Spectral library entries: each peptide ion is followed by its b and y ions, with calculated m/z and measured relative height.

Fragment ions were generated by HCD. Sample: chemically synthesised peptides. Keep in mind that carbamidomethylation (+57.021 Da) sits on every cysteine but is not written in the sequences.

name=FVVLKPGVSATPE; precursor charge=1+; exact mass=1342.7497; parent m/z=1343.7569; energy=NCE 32
mass	Abund	label
245.113	0.15	y(2)
247.144	0.89	b(2)
346.161	0.07	y(3)
346.213	1.00	b(3)
459.297	0.11	b(4)
587.392	0.02	b(5)
684.444	0.08	b(6)
741.466	0.03	b(7)
757.373	0.42	y(8)
840.534	0.06	b(8)
885.468	0.14	y(9)
927.566	0.03	b(9)
998.552	0.05	y(10)
1097.620	0.03	y(11)
1099.651	0.06	b(11)
//

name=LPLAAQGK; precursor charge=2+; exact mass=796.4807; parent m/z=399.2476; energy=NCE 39
mass	Abund	label
147.113	0.77	y(1)
204.134	0.60	y(2)
211.144	0.56	b(2)
332.193	0.34	y(3)
342.706	0.15	y(7)++
403.230	0.43	y(4)
474.267	1.00	y(5)
587.351	0.73	y(6)
684.404	0.09	y(7)
//

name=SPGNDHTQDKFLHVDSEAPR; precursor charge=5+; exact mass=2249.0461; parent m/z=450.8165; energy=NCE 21
mass	Abund	label
136.589	0.11	y(2)++
172.108	0.06	y(3)++
175.119	0.09	y(1)
185.092	0.12	b(2)
242.114	0.01	b(3)
272.172	1.00	y(2)
280.145	0.03	y(5)++
304.625	0.03	b(6)++
337.659	0.01	y(6)++
343.209	0.51	y(3)
387.193	0.06	y(7)++
390.868	0.03	y(10)+++
409.851	0.01	b(11)+++
455.723	0.03	y(8)++
472.251	0.14	y(4)
476.691	0.04	b(9)++
493.232	0.34	b(13)+++
512.265	0.04	y(9)++
526.255	0.04	b(14)+++
540.739	0.04	b(10)++
559.283	0.34	y(5)
564.597	0.23	b(15)+++
585.799	0.10	y(10)++
593.608	0.23	b(16)+++
632.306	0.03	y(16)+++
636.622	0.46	b(17)+++
660.301	0.03	b(18)+++
674.310	0.23	y(6)
689.328	0.03	y(18)+++
739.345	0.02	b(13)++
773.379	0.03	y(7)
788.879	0.02	b(14)++
//

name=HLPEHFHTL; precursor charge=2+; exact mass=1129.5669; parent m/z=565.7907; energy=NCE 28
mass	Abund	label
132.102	0.03	y(1)
251.150	1.00	b(2)
370.208	0.08	y(3)
449.720	0.20	b(7)++
654.336	0.08	y(5)
761.373	0.08	b(6)
783.378	0.05	y(6)
880.431	0.94	y(7)
898.432	0.05	b(7)
993.515	0.08	y(8)
//

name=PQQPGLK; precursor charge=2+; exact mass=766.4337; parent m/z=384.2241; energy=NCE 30
mass	Abund	label
147.113	0.54	y(1)
226.119	0.69	b(2)
260.197	0.09	y(2)
354.177	0.48	b(3)
414.271	1.00	y(4)
508.251	0.10	b(5)
542.330	0.14	y(5)
670.388	0.50	y(6)
//

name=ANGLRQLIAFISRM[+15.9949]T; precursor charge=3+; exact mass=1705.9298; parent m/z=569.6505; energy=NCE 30
mass	Abund	label
120.066	0.06	y(1)
186.087	0.08	b(2)
243.109	0.02	b(3)
267.101	0.02	y(2)
312.163	0.16	y(5)++
320.680	0.07	b(6)++
356.193	0.02	b(4)
377.222	0.18	b(7)++
385.697	0.09	y(6)++
421.215	0.02	y(7)++
423.202	0.09	y(3)
433.764	0.11	b(8)++
469.283	0.10	b(9)++
510.234	1.00	y(4)
512.294	0.03	b(5)
534.299	0.02	y(9)++
542.817	0.02	b(10)++
623.318	0.86	y(5)
640.353	0.20	b(6)
676.379	0.05	y(11)++
720.925	0.04	b(13)++
732.921	0.03	y(12)++
753.437	0.85	b(7)
761.432	0.25	y(13)++
770.387	0.75	y(6)
794.443	0.03	b(14)++
818.454	0.05	y(14)++
841.424	1.00	y(7)
866.521	0.38	b(8)
937.558	0.49	b(9)
954.508	0.07	y(8)
1067.592	0.02	y(9)
1084.626	0.19	b(10)
//